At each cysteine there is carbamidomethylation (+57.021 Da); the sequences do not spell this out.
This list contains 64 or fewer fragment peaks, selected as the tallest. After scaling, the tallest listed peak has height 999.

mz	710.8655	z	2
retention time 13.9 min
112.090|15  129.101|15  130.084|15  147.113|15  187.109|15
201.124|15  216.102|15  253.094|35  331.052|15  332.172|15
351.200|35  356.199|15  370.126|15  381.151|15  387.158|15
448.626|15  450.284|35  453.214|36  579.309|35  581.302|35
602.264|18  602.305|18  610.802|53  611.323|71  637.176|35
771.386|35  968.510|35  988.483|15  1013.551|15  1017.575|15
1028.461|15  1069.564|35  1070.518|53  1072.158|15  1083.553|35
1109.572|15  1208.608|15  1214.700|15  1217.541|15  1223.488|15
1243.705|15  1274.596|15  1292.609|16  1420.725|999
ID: SIHDKNFEVFGK
Confidence: high, 99%
Could also be: nothing close
Modified residues: none; Monoisotopic mass: 1419.7147 Da; Backbone bonds with an ion: 7 of 11; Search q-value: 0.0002; Measured neutral mass: 1419.716 Da; Order not shown by the fragments: S1-I2, N6-F7, E8-V9, F10-G11
Marked peaks:
112.090|15(?)  129.101|15(y1-H2O)  130.084|15(y1-NH3)  147.113|15(y1)  187.109|15(y2-NH3)
201.124|15(b2)  216.102|15(?)  253.094|35(?)  331.052|15(?)  332.172|15(?)
351.200|35(y3)  356.199|15(?)  370.126|15(?)  381.151|15(?)  387.158|15(?)
448.626|15(?)  450.284|35(?)  453.214|36(b4)  579.309|35(y5)  581.302|35(b5)
602.264|18(?)  602.305|18(?)  610.802|53(y10^2+)  611.323|71(?)  637.176|35(?)
771.386|35(?)  968.510|35(y8)  988.483|15(?)  1013.551|15(?)  1017.575|15(?)
1028.461|15(?)  1069.564|35(?)  1070.518|53(b9)  1072.158|15(?)  1083.553|35(y9)
1109.572|15(?)  1208.608|15(?)  1214.700|15(?)  1217.541|15(?)  1223.488|15(?)
1243.705|15(?)  1274.596|15(b11)  1292.609|16(?)  1420.725|999(?)

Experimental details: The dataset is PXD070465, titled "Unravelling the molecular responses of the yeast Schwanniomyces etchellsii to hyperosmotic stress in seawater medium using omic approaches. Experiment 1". The sample: organism: Schwanniomyces etchellsii; strain: CECT 11406; material: yeast cells. The digestion used trypsin. Instrument used: TripleTOF 6600+.